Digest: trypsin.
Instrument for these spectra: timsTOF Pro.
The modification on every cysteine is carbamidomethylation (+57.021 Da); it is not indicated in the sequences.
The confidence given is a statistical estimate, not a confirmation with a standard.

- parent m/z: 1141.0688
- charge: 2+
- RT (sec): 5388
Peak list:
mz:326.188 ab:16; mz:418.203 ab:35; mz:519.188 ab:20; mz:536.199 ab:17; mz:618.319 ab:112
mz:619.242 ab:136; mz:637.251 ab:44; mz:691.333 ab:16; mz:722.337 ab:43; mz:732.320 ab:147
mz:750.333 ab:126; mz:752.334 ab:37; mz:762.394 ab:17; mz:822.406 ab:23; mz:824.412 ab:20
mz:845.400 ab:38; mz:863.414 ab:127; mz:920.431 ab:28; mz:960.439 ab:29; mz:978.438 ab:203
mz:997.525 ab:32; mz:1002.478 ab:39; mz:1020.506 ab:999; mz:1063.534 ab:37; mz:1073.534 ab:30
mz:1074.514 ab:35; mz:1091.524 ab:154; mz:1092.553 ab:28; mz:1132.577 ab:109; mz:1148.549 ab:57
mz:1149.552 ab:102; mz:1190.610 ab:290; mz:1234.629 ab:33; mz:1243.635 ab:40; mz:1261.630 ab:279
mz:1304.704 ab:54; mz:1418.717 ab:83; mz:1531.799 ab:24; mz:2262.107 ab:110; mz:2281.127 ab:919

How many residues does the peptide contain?
A total of 21 residues.

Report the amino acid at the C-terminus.
Arginine [R].

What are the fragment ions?
ion	m/z
y3	418.20
b5	536.20
y5	618.32
b6-H2O	619.24
b6	637.25
a7	722.34
b7-H2O	732.32
b7	750.33
y7	822.41
b8-H2O	845.40
b8	863.41
b9-H2O	960.44
b9	978.44
y9	1020.51
a10	1063.53
b10	1091.52
b11	1148.55
y11	1190.61
b12	1261.63
y13	1418.72
y14	1531.80
p	2281.13

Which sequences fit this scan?
TDATM[+15.9949]TILDIGIPTGFTVENR
Reliability: 99%

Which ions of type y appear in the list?
y3, y5, y7, y9, y11, y13 and y14.

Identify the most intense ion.
Ion y9 is the peak at m/z 1020.506: the last 9 residues (PTGFTVENR), charge 1+.

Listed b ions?
b5, b6, b7, b8, b9, b10, b11 and b12.

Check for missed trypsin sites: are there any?
None present.